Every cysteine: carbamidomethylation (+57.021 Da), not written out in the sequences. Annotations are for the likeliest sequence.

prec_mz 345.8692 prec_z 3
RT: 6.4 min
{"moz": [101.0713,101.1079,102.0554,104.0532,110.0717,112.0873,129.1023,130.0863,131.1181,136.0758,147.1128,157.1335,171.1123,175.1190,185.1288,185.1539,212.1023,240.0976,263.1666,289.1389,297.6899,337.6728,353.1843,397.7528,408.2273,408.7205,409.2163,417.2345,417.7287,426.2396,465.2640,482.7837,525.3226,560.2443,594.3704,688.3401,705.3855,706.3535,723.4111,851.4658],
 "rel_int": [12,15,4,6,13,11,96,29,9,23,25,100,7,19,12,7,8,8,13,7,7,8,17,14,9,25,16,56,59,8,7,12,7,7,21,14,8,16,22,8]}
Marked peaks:
a2 157.1335
y1-H2O 129.1023
y6-NH3 2+ 417.7287
y6-H2O 2+ 417.2345
y1-NH3 130.0863
y1 147.1128
Imm-Y 136.0758
y5 723.4111
y4 594.3704
Imm-K 101.1079
y7 2+ 482.7837
b2 185.1288
Imm-Q 101.0713
Imm-R-NH3 112.0873
y6 2+ 426.2396
y6 851.4658
y4 2+ 297.6899
Imm-E 102.0554
Candidate: ALQEYRKK
Probability: 99%
Modifications: none | Calculated mass: 1034.5873 Da | Error: -1.5 ppm | Share of listed intensity explained: 68% | Protein: Clusterin (CLU, P10909) | Protein positions: 438-445 | Residues whose order the peaks leave open: Y5-K7

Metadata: Sample: Homo sapiens. Protein digestion was performed with trypsin. The experiment used HCD for fragmentation.